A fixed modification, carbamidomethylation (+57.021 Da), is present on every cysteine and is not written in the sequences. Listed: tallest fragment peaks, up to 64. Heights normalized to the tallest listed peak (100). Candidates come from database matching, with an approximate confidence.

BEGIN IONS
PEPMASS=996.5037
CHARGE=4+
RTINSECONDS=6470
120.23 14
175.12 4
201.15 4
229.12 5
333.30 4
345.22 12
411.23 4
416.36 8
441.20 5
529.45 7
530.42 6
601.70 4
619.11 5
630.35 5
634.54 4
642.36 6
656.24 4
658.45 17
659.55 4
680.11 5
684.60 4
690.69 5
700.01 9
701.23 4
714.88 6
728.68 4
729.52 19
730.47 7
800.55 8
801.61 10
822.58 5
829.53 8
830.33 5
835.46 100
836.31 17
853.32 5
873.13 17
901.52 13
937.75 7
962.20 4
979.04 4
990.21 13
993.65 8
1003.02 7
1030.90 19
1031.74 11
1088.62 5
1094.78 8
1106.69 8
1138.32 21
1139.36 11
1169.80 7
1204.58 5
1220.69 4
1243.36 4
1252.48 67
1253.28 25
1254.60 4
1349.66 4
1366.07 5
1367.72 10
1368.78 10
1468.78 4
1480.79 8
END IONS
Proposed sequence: IGVGEYLDQMFGGIPMSQGEMVRPTALGFTAAELAGLR - 0.99
Mods: none
Calculated mass: 3981.9791 Da
Precursor neutral mass: 3981.986 Da
Annotation: y1 +R 175.12, y3 +GL 345.22, y4 +A 416.36, y5 +L 529.45, y6 +E 658.45, y7 +A 729.52, y8 +A 800.55, y9 +T 901.52, y16++ 822.58, y18++ +MV 937.75, y20++ +GE 1030.90, y21++ +Q 1094.78, y22++ +S 1138.32, y24++ +PM 1252.48, y24+++ 835.46, y25+++ +I 873.13, y27++ +GG 1366.07, b10 1106.69, b13 +FGG 1367.72, b14 +I 1480.79, y24-H2O++ 1243.36, b8-H2O 829.53, b13-H2O 1349.66, imm F 120.23, y6 isotope 659.55, y7 isotope 730.47, b13 isotope 1368.78

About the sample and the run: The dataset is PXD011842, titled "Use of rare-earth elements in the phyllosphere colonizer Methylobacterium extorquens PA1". Biological source: Methylorubrum extorquens PA1. Recorded for this sample: strain: PA1; material: bacterial cells. The sample was digested using trypsin. Spectra from Orbitrap Fusion, fragmentation method HCD. The fragment scans are low resolution (about ±0.5 m/z).